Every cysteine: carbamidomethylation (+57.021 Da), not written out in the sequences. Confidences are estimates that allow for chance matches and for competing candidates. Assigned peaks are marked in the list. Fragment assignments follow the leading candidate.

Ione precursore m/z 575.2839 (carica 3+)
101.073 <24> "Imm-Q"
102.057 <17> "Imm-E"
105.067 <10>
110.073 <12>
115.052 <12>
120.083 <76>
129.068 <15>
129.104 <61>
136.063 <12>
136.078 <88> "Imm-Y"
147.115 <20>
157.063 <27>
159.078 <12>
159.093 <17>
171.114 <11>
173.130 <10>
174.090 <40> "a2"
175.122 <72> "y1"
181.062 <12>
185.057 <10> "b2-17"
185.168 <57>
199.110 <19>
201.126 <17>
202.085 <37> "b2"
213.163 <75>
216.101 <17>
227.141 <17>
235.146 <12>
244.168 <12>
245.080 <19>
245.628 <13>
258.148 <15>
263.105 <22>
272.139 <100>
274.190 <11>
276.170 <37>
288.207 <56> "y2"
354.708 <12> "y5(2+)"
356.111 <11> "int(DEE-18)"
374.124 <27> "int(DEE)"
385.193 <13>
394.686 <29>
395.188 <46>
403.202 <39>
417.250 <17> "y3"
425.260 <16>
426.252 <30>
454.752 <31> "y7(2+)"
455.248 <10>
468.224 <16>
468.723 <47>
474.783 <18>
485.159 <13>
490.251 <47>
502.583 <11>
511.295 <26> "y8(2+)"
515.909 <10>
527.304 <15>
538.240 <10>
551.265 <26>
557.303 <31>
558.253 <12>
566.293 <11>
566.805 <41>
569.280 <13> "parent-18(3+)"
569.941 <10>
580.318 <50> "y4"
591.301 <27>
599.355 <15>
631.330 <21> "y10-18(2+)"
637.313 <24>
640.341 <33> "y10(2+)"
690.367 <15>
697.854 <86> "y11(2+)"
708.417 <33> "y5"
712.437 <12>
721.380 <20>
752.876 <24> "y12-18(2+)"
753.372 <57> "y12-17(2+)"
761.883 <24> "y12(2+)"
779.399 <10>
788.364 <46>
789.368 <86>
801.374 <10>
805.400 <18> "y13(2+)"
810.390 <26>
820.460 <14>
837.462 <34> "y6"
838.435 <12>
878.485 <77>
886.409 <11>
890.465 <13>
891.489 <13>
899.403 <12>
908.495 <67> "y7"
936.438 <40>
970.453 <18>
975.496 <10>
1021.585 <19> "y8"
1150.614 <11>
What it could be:
  NSQDEEIAEKYELR: high, 99%
Modifications: none | Chemical formula: C72H114N20O29 | Monoisotopic mass: 1722.8061 Da | Share of listed intensity explained: 35% | Backbone bonds with an ion: 12 of 13 | Protein match: Peptide deformylase (defB, A0A1D2K9P2) | Location: 43-56 | Organism: Brochothrix thermosphacta | Measured neutral mass: 1722.830 Da | Stretches of unproven order: none

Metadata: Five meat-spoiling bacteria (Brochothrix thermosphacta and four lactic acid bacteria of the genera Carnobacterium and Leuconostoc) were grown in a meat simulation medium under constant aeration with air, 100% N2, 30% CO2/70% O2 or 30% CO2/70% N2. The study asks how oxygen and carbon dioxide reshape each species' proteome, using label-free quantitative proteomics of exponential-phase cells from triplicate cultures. Recorded for this sample: material: bacterial cells; medium: meat simulation medium; time: exponential growth phase. Proteins were subjected to digestion with trypsin. Setup: Q Exactive HF-X, HCD.